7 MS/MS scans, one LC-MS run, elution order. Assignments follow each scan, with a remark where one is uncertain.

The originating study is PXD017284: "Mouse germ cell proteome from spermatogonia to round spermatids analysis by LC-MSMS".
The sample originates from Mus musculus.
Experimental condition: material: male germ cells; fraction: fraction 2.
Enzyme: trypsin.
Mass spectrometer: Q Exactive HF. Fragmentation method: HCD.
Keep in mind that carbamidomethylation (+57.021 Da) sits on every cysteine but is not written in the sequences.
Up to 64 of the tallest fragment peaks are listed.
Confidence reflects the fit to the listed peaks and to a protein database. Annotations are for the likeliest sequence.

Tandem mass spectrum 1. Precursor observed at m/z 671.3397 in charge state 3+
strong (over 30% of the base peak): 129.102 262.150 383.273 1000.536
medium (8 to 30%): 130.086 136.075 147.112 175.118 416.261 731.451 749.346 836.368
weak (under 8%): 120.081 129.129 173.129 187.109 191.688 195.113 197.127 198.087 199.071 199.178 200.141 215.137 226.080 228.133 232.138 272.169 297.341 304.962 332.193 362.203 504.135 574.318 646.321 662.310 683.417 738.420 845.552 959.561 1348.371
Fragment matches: 147.112: y1 +K; 362.203: y3 +SQ; 662.310: y6 +GNE; 749.346: y7 +S; 836.368: y8 +S; 383.273: b3 +LLR; 731.451: b7; 959.561: b9 +LD; 129.102: y1-H2O; 130.086: y1-NH3; 199.178: a2
Call: LLRPPPGLDSESSGNESQK picked at isotope +1 - 0.90
Formula: C84H139N25O32; Residues the ladder does not order: L1-R3, P4-G7, L8-D9, S10-E11, G14-E16, S17-Q18

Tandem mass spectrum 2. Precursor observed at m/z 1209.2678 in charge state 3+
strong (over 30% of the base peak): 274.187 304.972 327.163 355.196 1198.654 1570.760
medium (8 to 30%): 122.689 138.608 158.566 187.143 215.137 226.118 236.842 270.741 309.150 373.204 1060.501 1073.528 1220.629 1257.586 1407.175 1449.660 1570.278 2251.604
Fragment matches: 274.187: y2 +VR; 1257.586: y25++; 1407.175: y28++ +PTT; 1570.278: y31++ +PQT; 215.137: b2 +TL; 373.204: b4 +SA; 309.150: y6-NH3++; 355.196: b4-H2O; 187.143: a2; 226.118: internal-PQ; 327.163: internal-PQT
Call: TLSALPQTPTTAPTVPGEGSADTEDRKPTASGTDVR picked at isotope +1 - 0.60

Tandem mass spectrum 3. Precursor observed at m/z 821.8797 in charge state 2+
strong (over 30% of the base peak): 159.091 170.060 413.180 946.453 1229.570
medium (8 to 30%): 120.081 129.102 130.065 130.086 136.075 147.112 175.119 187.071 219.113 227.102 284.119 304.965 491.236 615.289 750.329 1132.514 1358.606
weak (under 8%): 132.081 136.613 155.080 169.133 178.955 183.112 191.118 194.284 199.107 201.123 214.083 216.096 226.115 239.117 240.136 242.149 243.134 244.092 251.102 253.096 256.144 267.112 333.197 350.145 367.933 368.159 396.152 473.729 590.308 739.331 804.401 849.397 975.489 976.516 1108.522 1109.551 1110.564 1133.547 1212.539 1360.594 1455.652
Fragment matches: 175.119: y1 +R; 491.236: y4 +VCG; 590.308: y5 +V; 750.329: y6 +C; 849.397: y7 +V; 946.453: y8 +P; 473.729: y8++; 1132.514: y10 +GE; 1229.570: y11 +P; 615.289: y11++; 1358.606: y12 +E; 1455.652: y13 +P; 413.180: b3 +WPE; 1212.539: y11-NH3; 256.144: a2; 155.080: internal-PG; 187.071: internal-GE; 199.107: internal-PE-CO; 227.102: internal-PE; 159.091: immonium W
Call: WPEPGEPVCVVCGR picked at isotope +1 - 0.99
Formula: C71H108N20O21S2; Residues the ladder does not order: G5-E6, V11-G13

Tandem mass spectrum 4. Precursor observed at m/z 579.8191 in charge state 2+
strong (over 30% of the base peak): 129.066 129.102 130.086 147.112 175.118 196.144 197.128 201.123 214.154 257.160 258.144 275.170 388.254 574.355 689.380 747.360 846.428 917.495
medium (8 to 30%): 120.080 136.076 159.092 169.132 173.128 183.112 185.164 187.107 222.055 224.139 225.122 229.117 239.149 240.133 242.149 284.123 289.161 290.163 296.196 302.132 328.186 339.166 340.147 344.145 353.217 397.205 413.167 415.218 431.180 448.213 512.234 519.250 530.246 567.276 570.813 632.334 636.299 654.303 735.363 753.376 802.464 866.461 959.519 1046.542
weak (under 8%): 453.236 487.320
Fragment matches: 147.112: y1 +K; 275.170: y2 +Q; 388.254: y3 +L; 487.320: y4 +V; 574.355: y5 +S; 689.380: y6 +N[+0.9840]; 802.464: y7 +L; 917.495: y8 +D; 242.149: b2 +QI; 129.102: y1-H2O; 130.086: y1-NH3; 257.160: y2-H2O; 258.144: y2-NH3; 224.139: b2-H2O; 225.122: b2-NH3; 339.166: b3-H2O; 340.147: b3-NH3; 453.236: b4-NH3; 567.276: b5-H2O; 654.303: b6-H2O; 753.376: b7-H2O; 866.461: b8-H2O; 214.154: a2; 570.813: parent-H2O++; 284.123: internal-N[+0.9840]SV-H2O; 302.132: internal-N[+0.9840]SV; 344.145: internal-DLN[+0.9840]; 415.218: internal-LN[+0.9840]SV
Call: QIDLN[+0.9840]SVLQK - 0.99
Formula: C50H87N13O18; Error: -4.8 ppm; Residues the ladder does not order: Q1-I2

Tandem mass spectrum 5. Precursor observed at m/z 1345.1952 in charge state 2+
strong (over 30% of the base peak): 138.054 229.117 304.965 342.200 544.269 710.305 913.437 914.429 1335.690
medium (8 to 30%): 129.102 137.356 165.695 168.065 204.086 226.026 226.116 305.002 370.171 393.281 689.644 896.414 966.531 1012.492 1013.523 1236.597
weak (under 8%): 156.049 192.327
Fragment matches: 544.269: y5; 913.437: y9; 1012.492: y10 +V; 229.117: b2 +DL; 342.200: b3 +I; 1335.690: b13; 129.102: y1-H2O; 896.414: y9-NH3; 226.116: internal-PQ; 370.171: internal-PTGN
Call: DLIVPTGNPQDGKDLIVPTGNPQDGK picked at isotope +1 - 0.60

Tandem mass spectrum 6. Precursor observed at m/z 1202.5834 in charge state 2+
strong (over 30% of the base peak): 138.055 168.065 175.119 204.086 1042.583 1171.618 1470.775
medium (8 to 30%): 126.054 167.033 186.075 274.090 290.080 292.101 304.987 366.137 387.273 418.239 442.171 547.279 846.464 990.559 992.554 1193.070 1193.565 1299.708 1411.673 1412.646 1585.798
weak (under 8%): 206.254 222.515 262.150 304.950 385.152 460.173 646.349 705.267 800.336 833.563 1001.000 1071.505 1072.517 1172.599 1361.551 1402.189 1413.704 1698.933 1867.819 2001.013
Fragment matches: 175.119: y1 +R; 418.239: y4 +SGV; 547.279: y5 +E; 646.349: y6 +V; 846.464: y8 +SL; 1042.583: y10 +PV; 1171.618: y11 +E; 1299.708: y12 +K; 1470.775: y14 +GN; 1585.798: y15 +D; 2001.013: y19; 1001.000: y19++; 290.080: b2 +EC; 705.267: b6; 1361.551: b12; 385.152: b3-H2O; 442.171: b4-H2O; 800.336: b7-H2O; 1193.070: parent-H2O++; 1193.565: parent-NH3++
Call: ECLGMNLDGNKEPVSLVESGVR picked at isotope +1 - 0.99
Formula: C99H167N29O36S2; Residues the ladder does not order: E1-C2, G4-N6, G9-N10, P13-V14, S15-L16, S19-V21

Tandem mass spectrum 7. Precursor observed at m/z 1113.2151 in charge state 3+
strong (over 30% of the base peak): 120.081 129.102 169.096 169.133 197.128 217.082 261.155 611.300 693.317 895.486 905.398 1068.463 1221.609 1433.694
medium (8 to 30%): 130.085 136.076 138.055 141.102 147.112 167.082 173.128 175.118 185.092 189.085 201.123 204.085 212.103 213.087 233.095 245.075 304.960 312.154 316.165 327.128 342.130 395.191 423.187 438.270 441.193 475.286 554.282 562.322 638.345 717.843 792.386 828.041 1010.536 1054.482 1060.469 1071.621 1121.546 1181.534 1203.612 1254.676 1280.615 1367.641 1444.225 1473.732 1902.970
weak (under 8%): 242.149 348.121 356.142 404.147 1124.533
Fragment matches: 147.112: y1 +K; 261.155: y3 +GG; 475.286: y5 +TL; 638.345: y6 +Y; 895.486: y9 +GSL; 1221.609: y12 +PND; 611.300: y12++; 1433.694: y14 +PD; 245.075: b2 +ED; 342.130: b3 +P; 441.193: b4 +V; 554.282: b5 +L; 1473.732: b13; 129.102: y1-H2O; 130.085: y1-NH3; 1203.612: y12-H2O; 423.187: b4-H2O; 217.082: a2; 141.102: internal-PA-CO; 169.096: internal-PA; 169.133: internal-PV-CO; 173.128: internal-SL-CO; 185.092: internal-DP-CO; 197.128: internal-PV; 201.123: internal-SL; 212.103: internal-PN; 213.087: internal-DP; 242.149: internal-LQ; 312.154: internal-DPV; 316.165: internal-PAF; 327.128: internal-DPN; 356.142: internal-EEP; 438.270: internal-PVLQ; 693.317: internal-PTHVEE; 120.081: immonium F; 136.076: immonium Y
Call: EDPVLQVPTHVEEPAFLPDPNDGSLYTLGGK picked at isotope +3 - 0.80; or EDPVLQ[+0.9840]VPTHVEEPAFLPDPNDGSLYTLGGK picked at isotope +2 - 0.05
The extra dalton could be deamidation or an isotope peak.